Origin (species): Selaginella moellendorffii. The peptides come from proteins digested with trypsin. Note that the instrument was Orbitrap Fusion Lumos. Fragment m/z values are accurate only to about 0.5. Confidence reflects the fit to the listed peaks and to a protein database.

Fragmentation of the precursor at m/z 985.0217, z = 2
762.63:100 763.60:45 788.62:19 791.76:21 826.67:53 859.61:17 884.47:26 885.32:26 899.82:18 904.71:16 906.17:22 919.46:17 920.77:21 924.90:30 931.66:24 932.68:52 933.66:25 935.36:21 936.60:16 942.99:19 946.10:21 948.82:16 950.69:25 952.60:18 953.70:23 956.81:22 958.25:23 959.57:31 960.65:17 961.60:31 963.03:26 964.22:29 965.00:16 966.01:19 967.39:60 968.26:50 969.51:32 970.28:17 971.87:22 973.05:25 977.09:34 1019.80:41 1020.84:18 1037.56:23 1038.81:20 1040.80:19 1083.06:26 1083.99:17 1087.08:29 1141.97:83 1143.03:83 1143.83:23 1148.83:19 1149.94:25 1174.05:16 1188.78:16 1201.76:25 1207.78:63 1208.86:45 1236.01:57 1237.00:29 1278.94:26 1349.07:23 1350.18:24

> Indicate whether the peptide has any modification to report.
The answer is no.

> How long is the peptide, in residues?
Residues: 17.

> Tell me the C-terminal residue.
It is arginine (R).

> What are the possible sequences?
KAEEYLSESGIPYTIIR (confidence 99%)

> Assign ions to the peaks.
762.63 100 y6
763.60 45 y6 M+1
788.62 19 unknown
791.76 21 unknown
826.67 53 unknown
859.61 17 unknown
884.47 26 unknown
885.32 26 unknown
899.82 18 unknown
904.71 16 unknown
906.17 22 unknown
919.46 17 unknown
920.77 21 unknown
924.90 30 unknown
931.66 24 unknown
932.68 52 y8
933.66 25 y8 M+1
935.36 21 unknown
936.60 16 unknown
942.99 19 unknown
946.10 21 unknown
948.82 16 unknown
950.69 25 b8
952.60 18 unknown
953.70 23 unknown
956.81 22 unknown
958.25 23 unknown
959.57 31 unknown
960.65 17 unknown
961.60 31 unknown
963.03 26 unknown
964.22 29 unknown
965.00 16 unknown
966.01 19 unknown
967.39 60 unknown
968.26 50 unknown
969.51 32 unknown
970.28 17 unknown
971.87 22 unknown
973.05 25 unknown
977.09 34 unknown
1019.80 41 y9
1020.84 18 y9 M+1
1037.56 23 b9
1038.81 20 unknown
1040.80 19 unknown
1083.06 26 unknown
1083.99 17 unknown
1087.08 29 unknown
1141.97 83 unknown
1143.03 83 unknown
1143.83 23 unknown
1148.83 19 y10
1149.94 25 unknown
1174.05 16 unknown
1188.78 16 unknown
1201.76 25 unknown
1207.78 63 b11
1208.86 45 b11 M+1
1236.01 57 y11
1237.00 29 y11 M+1
1278.94 26 unknown
1349.07 23 unknown
1350.18 24 unknown